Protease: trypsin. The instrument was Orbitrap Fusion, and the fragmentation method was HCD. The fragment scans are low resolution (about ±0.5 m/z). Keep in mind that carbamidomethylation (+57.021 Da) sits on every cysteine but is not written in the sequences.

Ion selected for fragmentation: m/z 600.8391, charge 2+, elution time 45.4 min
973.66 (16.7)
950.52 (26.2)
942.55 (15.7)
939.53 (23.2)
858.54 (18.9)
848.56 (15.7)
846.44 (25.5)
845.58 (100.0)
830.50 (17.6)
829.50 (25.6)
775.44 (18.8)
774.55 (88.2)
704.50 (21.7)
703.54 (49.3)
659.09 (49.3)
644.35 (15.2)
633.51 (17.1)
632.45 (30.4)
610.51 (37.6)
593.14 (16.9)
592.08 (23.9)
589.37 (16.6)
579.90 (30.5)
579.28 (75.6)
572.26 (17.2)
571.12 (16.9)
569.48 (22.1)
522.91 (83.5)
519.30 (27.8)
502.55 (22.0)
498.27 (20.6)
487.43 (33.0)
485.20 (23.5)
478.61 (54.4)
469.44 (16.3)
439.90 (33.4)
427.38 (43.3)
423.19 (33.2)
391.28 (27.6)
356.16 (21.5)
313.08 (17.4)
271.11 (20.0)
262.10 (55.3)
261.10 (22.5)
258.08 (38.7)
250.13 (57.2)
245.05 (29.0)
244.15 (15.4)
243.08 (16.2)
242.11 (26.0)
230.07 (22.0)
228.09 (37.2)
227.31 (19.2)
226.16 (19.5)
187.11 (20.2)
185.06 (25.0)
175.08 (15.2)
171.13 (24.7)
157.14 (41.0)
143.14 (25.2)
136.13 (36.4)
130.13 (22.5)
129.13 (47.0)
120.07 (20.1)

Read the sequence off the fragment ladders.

A precursor at m/z 600.8391 with charge 2+ means a neutral mass of 1199.664 Da.

y-ion ladder, read starting at the C-terminus, from H2O plus a proton (19.018):
y1 175.08: +156.06 = R
y2 262.10: +87.02 = S
y3 391.28: +129.18 = E
y4 519.30: +128.02 = K/Q
y5 632.45: +113.15 = L/I
y6 703.54: +71.09 = A
y7 774.55: +71.01 = A
y8 845.58: +71.03 = A
y9 973.66: +128.08 = K/Q
MH+ - last y ion: 227.01 = a gap consistent with A + R, or K/Q + V, or L/I + N

The b-ion series, read from the N-terminus, with a start of 1.007 (one proton):
b ion 157.14: +156.13 = a gap consistent with R, or G + V
b ion 228.09: +70.95 = A
b ion 356.16: +128.07 = K/Q
b ion 427.38: +71.22 = A
b ion 498.27: +70.89 = A
b ion 569.48: +71.21 = A
b ion 939.53: +370.05 = residues not identified by this step
Last b -> MH+ - H2O (whole peptide): 243.13 = a gap consistent with D + K/Q, or E + N, or G + W, or R + S

That gives {156.13}A(K/Q)AAAL(K/Q)ESR; these steps do not settle the rest. Read L as L or I.

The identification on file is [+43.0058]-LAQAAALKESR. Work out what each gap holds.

156.13 Da is [+43.0058]-L, whose residues add up to 156.090.
Calculated mass 1199.662 Da; observed 1199.664 Da.

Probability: 90%
Peak annotations:
| m/z | ion |
|---|---|
| 175.08 | y1 |
| 262.10 | y2 |
| 391.28 | y3 |
| 519.30 | y4 |
| 632.45 | y5 |
| 703.54 | y6 |
| 774.55 | y7 |
| 845.58 | y8 |
| 973.66 | y9 |
| 487.43 | y9++ |
| 522.91 | y10++ |
| 157.14 | b1 |
| 228.09 | b2 |
| 356.16 | b3 |
| 427.38 | b4 |
| 498.27 | b5 |
| 569.48 | b6 |
| 939.53 | b9 |
| 129.13 | a1 |
| 592.08 | precursor-H2O++ |
| 704.50 | y6 13C |
| 775.44 | y7 13C |
| 846.44 | y8 13C |